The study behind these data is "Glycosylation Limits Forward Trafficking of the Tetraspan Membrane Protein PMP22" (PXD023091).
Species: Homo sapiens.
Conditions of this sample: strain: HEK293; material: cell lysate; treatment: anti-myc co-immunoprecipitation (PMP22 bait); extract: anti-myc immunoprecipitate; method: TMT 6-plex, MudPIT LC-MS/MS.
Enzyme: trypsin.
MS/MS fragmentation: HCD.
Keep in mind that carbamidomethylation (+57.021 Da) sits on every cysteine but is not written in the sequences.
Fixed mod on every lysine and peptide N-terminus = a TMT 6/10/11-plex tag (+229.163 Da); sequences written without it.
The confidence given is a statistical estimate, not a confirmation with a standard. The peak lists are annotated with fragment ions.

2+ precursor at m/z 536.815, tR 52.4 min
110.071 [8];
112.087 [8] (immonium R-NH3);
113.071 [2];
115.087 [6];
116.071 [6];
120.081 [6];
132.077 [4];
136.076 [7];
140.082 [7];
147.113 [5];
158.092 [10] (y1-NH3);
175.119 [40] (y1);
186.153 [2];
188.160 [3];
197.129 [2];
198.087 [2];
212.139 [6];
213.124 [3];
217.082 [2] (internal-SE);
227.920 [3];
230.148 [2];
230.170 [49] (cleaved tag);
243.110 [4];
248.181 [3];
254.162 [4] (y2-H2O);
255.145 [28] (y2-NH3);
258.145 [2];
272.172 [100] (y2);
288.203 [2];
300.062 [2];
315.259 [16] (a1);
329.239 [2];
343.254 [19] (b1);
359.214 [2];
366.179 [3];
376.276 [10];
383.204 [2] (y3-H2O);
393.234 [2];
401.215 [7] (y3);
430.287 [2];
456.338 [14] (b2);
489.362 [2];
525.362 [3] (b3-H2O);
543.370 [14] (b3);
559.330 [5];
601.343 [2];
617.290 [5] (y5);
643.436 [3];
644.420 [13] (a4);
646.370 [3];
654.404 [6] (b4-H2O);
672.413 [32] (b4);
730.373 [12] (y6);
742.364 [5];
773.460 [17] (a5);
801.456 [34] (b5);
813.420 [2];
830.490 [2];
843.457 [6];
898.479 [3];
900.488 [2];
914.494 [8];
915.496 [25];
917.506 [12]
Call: ILSEEPR
Chance of being right: 0.99
Formula: C44[13C]4H82N11[15N]O15; Matched intensity: 70%; Cleavages seen: 6 of 6; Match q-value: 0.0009; Protein's organism: Homo sapiens